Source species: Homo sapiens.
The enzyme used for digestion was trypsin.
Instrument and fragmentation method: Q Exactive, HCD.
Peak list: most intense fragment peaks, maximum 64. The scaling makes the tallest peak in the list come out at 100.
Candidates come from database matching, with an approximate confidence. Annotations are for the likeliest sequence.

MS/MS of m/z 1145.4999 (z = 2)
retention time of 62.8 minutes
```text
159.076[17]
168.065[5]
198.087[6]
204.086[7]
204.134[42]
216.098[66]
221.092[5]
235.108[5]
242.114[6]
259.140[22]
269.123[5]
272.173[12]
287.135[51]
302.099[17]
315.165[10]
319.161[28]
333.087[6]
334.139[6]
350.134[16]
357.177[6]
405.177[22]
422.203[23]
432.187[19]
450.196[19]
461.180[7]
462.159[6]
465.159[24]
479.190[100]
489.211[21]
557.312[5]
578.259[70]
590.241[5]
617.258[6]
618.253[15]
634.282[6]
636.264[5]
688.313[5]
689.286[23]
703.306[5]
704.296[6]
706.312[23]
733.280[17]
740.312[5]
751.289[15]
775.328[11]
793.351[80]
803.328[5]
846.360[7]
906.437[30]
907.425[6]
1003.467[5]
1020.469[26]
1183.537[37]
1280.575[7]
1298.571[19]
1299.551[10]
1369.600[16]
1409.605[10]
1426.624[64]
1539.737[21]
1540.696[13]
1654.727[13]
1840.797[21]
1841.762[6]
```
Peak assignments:
204.13 → y2 +GK
319.16 → y3 +D
479.19 → y4 +C[Carbamidomethyl]
578.26 → y5 +V
706.31 → y6 +Q
793.35 → y7 +S
906.44 → y8 +L
1020.47 → y9 +N
1183.54 → y10 +Y
1298.57 → y11 +D
1369.60 → y12 +A
1426.62 → y13 +G
1654.73 → y15 +DL
1840.80 → y17 +GE
159.08 → b2 +TG
216.10 → b3 +G
287.14 → b4 +A
450.20 → b5 +Y
636.26 → b7 +GE
751.29 → b8 +D
461.18 → y4-H2O
462.16 → y4-NH3
688.31 → y6-H2O
689.29 → y6-NH3
775.33 → y7-H2O
1409.61 → y13-NH3
198.09 → b3-H2O
269.12 → b4-H2O
432.19 → b5-H2O
489.21 → b6-H2O
618.25 → b7-H2O
733.28 → b8-H2O
846.36 → b9-H2O
259.14 → a4
422.20 → a5
221.09 → int YG
235.11 → int AY
302.10 → int GED
315.17 → int NLS
333.09 → int C[Carbamidomethyl]DG
350.13 → int YGE
357.18 → int DLGA
465.16 → int YGED
Best candidate: TGGAYGEDLGADYNLSQVC[Carbamidomethyl]DGK - 99%
Modified residues: carbamidomethylation on C19; Mass error: -0.1 ppm; Share of listed intensity explained: 86%; Protein: Fatty acid synthase (FASN, P49327); Position in protein: 2450-2471; Taxon: Homo sapiens